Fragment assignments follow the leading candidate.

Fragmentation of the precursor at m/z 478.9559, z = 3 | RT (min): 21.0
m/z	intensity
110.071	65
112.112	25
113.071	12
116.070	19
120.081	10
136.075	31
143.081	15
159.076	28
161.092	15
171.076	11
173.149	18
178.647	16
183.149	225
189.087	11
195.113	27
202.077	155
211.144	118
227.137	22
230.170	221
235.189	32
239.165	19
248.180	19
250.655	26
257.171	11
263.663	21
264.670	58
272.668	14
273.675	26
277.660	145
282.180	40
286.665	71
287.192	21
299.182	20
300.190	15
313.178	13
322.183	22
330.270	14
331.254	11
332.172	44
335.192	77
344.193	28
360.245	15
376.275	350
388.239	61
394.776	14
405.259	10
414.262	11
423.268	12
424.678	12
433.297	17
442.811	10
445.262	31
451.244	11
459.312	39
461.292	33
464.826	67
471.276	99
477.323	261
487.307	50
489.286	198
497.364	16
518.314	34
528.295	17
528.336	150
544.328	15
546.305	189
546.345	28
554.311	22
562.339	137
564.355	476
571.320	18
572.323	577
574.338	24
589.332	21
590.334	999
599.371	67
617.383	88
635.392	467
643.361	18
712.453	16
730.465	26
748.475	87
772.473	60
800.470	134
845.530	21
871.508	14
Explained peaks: 376.275 y1 +K[TMT6plex] | 477.323 y2 +T | 239.165 y2++ | 564.355 y3 +S | 635.392 y4 +A | 748.475 y5 +L | 845.530 y6 +P | 423.268 y6++ | 287.192 b1 +[TMT6plex]-G | 388.239 b2 +T | 489.286 b3 +T | 590.334 b4 +T | 800.470 b6 +PL | 871.508 b7 +A | 459.312 y2-H2O | 546.345 y3-H2O | 273.675 y3-H2O++ | 617.383 y4-H2O | 730.465 y5-H2O | 414.262 y6-H2O++ | 471.276 b3-H2O | 572.323 b4-H2O | 360.245 a2 | 461.292 a3 | 562.339 a4 | 772.473 a6 | 159.076 int AS | 161.092 int ST-CO | 171.076 int ST-H2O | 183.149 int PL-CO | 189.087 int ST | 211.144 int PL | 282.180 int PLA | 230.170 cleaved tag
Sequence: [TMT6plex]-GTTTPLASTK[TMT6plex]
ID confidence: very strong
Lower-ranked matches: -
Modified residues: a TMT 6/10/11-plex tag on the N-terminus and a TMT 6/10/11-plex tag on K10
Precursor mass error: -2.6 ppm
Bonds covered: 9 of 9
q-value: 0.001
Precursor neutral mass: 1433.846 Da
Residues the ladder does not order: none

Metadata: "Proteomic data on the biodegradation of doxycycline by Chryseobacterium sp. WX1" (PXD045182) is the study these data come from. The sample was obtained from Chryseobacterium sp. P567. Conditions of this sample: strain: WX1; material: cells; time: 24 h; medium: doxycycline degradation medium. Digestion: trypsin. Precursors were fragmented using HCD; instrument: Orbitrap Exploris 480.